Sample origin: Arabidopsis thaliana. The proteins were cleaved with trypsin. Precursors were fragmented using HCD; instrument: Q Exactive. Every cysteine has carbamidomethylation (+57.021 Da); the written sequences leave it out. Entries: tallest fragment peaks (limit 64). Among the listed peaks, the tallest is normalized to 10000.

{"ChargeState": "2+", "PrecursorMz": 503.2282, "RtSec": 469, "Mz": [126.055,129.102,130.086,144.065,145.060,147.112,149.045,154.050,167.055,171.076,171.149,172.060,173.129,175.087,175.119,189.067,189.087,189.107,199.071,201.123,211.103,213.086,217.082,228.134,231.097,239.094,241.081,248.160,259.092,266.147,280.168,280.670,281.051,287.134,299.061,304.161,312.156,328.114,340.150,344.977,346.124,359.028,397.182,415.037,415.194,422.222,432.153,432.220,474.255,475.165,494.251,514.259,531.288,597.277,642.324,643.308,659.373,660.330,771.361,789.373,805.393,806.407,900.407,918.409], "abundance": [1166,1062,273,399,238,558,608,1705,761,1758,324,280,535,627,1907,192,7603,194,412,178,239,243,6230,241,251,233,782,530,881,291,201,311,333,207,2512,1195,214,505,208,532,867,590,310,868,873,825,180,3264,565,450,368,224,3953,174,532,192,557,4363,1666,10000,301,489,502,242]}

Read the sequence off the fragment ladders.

The 2+ precursor ion, m/z 503.2282, has neutral mass 1004.442 Da.

y ladder (C-terminus first), start = water + proton (19.018):
y1 175.119: +156.101 = R
y2 304.161: +129.042 = E
y3 432.220: +128.059 = Q
y4 531.288: +99.068 = V
y5 660.330: +129.042 = E
y6 789.373: +129.043 = E
y7 918.409: +129.036 = E
Beyond the last y ion, up to the whole peptide (MH+): 87.04 = S

From the N-terminus, the b series, with one proton (1.007) as its origin:
b2 217.082: +216.075 = perhaps D + T, or E + S (order unknown)
b3 346.124: +129.042 = E
b4 475.165: +129.041 = E

Peptide: SEEEVQER | calculated mass: 1004.441 Da.

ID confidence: confident, 99%
Peaks accounted for:
- y6, 789.373
- a2, 189.087
- b2, 217.082
- y5, 660.330
- y4, 531.288
- y3, 432.220
- y1, 175.119
- y6-H2O, 771.361
- y2, 304.161
- internal-EE, 259.092
- y3-NH3, 415.194
- b3, 346.124
- internal-EE-H2O, 241.081
- y5-H2O, 642.324
- b3-H2O, 328.114
- y7-H2O, 900.407
- b4, 475.165
- b2-H2O, 199.071
- y4++, 266.147
- internal-EE-CO, 231.097
- y7, 918.409
- internal-VQ, 228.134
- y4-NH3, 514.259
- y2-NH3, 287.134
- y5-NH3, 643.308